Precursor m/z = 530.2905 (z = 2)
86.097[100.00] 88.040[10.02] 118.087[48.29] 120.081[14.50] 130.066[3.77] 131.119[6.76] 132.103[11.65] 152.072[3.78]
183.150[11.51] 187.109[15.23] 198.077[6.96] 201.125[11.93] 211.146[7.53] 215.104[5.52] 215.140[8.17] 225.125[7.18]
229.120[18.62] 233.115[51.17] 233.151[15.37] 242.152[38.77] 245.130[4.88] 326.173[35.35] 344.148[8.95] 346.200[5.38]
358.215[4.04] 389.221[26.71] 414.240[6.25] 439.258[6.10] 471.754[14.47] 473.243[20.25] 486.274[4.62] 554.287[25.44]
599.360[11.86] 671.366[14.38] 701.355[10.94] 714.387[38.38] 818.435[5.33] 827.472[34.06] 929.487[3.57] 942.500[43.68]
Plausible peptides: {"LQFPLDLDV": 0.50, "IQFPLDLDV": 0.50}
Leucine and isoleucine cannot be told apart here.
Neutral mass: 1058.566 Da
Assigned peaks for the first candidate: 86.097 imm(L/I), 88.040 imm(D), 118.087 y1+, 120.081 imm(F), 183.150 int(PL-CO), 201.125 int(LD-CO), 211.146 int(PL), 215.104 y2-H2O+, 225.125 b2-NH3+, 229.120 int(LD), 233.115 y2+, 242.152 b2+, 245.130 int(FP), 326.173 int(PLD), 344.148 int(DLD), 346.200 y3+, 358.215 int(FPL), 389.221 b3+, 439.258 int(PLDL), 473.243 int(FPLD), 486.274 b4+, 554.287 int(PLDLD), 599.360 b5+, 671.366 y6+, 714.387 b6+, 818.435 y7+, 827.472 b7+, 942.500 b8+

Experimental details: organism=Homo sapiens. Conditions of this sample: run type: fraction series; strain: SK-N-MC expressing HLA-A*02:01; material: cells; health: Ewing sarcoma; treatment: interferon gamma; dose: 100 IU/mL; time: 24 h; extract: HLA class I peptides (bb7.2 immunoprecipitation); fraction: 9. Take into account that no protease digestion was applied to these peptides. MS/MS on Orbitrap Fusion, fragmentation by HCD.